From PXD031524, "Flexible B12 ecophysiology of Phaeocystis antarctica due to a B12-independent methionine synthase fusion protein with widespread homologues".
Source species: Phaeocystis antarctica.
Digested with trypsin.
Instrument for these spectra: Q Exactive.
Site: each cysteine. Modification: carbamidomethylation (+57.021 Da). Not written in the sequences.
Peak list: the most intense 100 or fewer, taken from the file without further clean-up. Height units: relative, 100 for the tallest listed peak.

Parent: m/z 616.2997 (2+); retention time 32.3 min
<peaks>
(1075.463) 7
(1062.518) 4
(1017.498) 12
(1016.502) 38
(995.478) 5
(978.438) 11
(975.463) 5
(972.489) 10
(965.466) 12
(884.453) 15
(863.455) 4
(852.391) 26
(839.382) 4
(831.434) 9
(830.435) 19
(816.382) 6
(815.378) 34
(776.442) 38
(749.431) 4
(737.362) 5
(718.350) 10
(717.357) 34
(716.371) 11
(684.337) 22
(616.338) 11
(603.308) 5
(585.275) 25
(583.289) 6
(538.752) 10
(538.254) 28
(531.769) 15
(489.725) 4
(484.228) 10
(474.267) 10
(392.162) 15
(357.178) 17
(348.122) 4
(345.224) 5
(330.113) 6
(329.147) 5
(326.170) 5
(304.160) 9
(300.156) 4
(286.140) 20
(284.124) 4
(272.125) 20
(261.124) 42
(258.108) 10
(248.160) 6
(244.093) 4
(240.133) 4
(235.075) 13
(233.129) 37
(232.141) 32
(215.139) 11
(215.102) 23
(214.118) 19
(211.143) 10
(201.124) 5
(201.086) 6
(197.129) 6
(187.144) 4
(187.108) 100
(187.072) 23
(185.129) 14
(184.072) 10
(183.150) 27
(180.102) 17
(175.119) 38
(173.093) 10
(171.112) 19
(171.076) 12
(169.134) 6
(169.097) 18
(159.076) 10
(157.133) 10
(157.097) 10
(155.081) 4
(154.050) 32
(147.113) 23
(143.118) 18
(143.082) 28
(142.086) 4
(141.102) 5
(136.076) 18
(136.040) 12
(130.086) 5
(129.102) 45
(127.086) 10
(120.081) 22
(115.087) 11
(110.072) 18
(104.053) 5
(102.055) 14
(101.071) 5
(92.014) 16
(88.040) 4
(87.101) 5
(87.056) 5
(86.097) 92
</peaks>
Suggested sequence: GVPYMVTHDGR
ID confidence: 99%
Precursor mass error: +2.7 ppm
Share of listed intensity explained: 21%
Bond coverage: 8 of 10
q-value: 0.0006
Protein: 40S ribosomal protein S4 (PANT1444_LOCUS15742, A0A7S0F2Y9)
Residues: 145-155
Protein's organism: Phaeocystis antarctica
Measured neutral mass: 1230.585 Da
Order taken from the database: G1-V2, H8-D9
Ions assigned: 175.119 y1, 232.141 y2, 484.228 y4, 585.275 y5, 684.337 y6, 815.378 y7, 978.438 y8, 489.725 y8++, 538.254 y9++, 157.097 b2, 129.102 a2, 88.040 imm. D, 104.053 imm. M, 110.072 imm. H, 136.076 imm. Y, 538.752 y9++ M+1, 816.382 y7 M+1